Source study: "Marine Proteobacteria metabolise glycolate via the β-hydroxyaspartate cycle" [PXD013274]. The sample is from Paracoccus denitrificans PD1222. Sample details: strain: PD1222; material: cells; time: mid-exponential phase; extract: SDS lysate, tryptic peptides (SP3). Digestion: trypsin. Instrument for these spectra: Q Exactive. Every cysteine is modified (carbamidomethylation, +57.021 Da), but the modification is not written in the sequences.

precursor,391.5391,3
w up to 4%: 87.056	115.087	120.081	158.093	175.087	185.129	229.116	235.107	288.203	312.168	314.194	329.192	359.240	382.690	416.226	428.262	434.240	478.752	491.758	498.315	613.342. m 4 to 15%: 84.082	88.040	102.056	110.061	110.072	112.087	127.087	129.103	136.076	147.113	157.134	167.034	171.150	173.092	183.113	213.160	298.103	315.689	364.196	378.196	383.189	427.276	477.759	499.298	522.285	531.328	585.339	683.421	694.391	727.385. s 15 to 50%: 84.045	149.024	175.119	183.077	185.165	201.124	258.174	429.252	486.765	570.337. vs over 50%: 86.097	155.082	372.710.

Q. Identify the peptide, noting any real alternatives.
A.
1. EADINDALRR - 99%

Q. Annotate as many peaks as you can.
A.
- 84.045: Imm-E-18
- 86.097: Imm-L/I
- 87.056: Imm-N
- 88.040: Imm-D
- 102.056: a1
- 112.087: Imm-R-17
- 157.134: internal-AL-28
- 158.093: y1-17
- 173.092: a2
- 175.119: y1
- 183.077: b2-18
- 185.129: internal-AL
- 201.124: internal-DI-28
- 229.116: internal-DI
- 258.174: y4^2
- 298.103: b3-18
- 314.194: y2-17
- 315.689: y5^2
- 364.196: y6-17^2
- 372.710: y6^2
- 427.276: y3-17
- 429.252: y7^2
- 477.759: y8-18^2
- 486.765: y8^2
- 498.315: y4-17
- 522.285: y9^2
- 613.342: y5-17
- 727.385: y6-17
Probably co-isolated: VLAAVGPR, 2+, precursor 391.75. Ions: b2 213.160, y3 329.192, y4 428.262, y5 499.298, y6 570.337, y7 683.421